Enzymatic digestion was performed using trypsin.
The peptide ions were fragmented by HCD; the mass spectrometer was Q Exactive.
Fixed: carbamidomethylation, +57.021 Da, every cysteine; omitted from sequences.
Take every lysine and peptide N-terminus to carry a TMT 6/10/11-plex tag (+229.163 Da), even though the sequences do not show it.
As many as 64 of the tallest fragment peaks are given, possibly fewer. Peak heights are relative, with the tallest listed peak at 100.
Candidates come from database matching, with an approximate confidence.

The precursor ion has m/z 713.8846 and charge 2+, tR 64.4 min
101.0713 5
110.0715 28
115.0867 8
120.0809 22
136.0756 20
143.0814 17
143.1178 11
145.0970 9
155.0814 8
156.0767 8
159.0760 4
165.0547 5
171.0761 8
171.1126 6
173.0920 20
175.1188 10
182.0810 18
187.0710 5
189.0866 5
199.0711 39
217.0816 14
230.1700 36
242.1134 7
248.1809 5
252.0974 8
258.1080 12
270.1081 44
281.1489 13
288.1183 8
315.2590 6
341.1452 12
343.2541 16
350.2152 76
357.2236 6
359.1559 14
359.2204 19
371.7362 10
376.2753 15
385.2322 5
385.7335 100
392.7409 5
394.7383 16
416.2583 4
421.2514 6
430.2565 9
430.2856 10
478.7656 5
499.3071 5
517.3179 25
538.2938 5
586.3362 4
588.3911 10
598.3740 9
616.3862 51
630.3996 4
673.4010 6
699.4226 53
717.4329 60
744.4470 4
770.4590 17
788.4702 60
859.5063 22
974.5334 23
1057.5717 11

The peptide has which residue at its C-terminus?
Residue: tyrosine (Y).

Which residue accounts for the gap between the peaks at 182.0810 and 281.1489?
The spacing of 99.0679 matches valine (V), whose residue mass is 99.0684.

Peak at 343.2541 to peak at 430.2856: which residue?
A gap of 87.0315 fits serine (S), residue mass 87.0320.

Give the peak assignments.
mz,ion
182.0810,y1
281.1489,y2
343.2541,b1
430.2856,b2
517.3179,b3
616.3862,b4
717.4329,b5
788.4702,b6
859.5063,b7
974.5334,b8
499.3071,b3-H2O
598.3740,b4-H2O
699.4226,b5-H2O
770.4590,b6-H2O
1057.5717,b9-H2O
315.2590,a1
588.3911,a4
258.1080,int AAD
270.1081,int ADT-H2O
288.1183,int ADT
359.1559,int TAAD
136.0756,Y immonium
230.1700,intact tag

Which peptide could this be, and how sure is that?
LSSVTAADTAVY - 99%

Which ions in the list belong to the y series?
y1 and y2.

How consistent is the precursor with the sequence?
Theoretical m/z = 713.8850, thus error = -0.5 ppm.

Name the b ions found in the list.
b1, b2, b3, b4, b5, b6, b7 and b8.

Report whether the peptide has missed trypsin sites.
No.